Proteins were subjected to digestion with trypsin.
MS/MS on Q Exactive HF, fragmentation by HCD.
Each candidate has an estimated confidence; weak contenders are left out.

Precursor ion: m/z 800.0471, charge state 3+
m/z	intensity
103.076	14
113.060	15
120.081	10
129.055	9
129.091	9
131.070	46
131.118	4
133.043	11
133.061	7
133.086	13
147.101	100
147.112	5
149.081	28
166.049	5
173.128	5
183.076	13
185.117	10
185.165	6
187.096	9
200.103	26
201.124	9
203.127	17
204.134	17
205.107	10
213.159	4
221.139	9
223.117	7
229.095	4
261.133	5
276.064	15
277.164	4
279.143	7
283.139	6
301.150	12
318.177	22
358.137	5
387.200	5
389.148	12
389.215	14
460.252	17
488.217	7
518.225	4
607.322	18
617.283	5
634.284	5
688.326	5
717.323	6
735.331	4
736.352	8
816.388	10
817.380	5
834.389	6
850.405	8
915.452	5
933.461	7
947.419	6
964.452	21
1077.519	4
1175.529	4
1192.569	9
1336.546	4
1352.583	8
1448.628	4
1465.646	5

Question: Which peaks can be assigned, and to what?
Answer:
mz,ion
120.08,F immonium
133.04,C(cam) immonium
147.11,y1
173.13,internal TV-28
183.08,b2-17
185.17,internal VL-28
200.10,b2
201.12,internal TV
204.13,y2
213.16,internal VL
229.10,internal NN
276.06,internal C[Carbamidomethyl]D
283.14,b3-18
301.15,b3
318.18,y3
358.14,internal NNE
389.15,internal LC[Carbamidomethyl]D
389.22,y4
460.25,y5
488.22,internal VLC[Carbamidomethyl]D
607.32,y6
634.28,b6
717.32,b7-18
735.33,b7
736.35,y7
816.39,b8-18
817.38,b8-17
834.39,b8
850.41,y8
915.45,b9-18
933.46,b9
947.42,y9-17
964.45,y9
1077.52,y10
1175.53,y11-17
1192.57,y11
1352.58,y12
1448.63,y13-17
1465.65,y13

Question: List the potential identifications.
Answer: AQTEGFTVVLC[Carbamidomethyl]DINNEFAANGK (99%)

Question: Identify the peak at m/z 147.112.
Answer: The m/z 147.112 peak is y1, meaning the last residue (K), charge 1+.

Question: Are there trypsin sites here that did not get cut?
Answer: Missed sites: 0.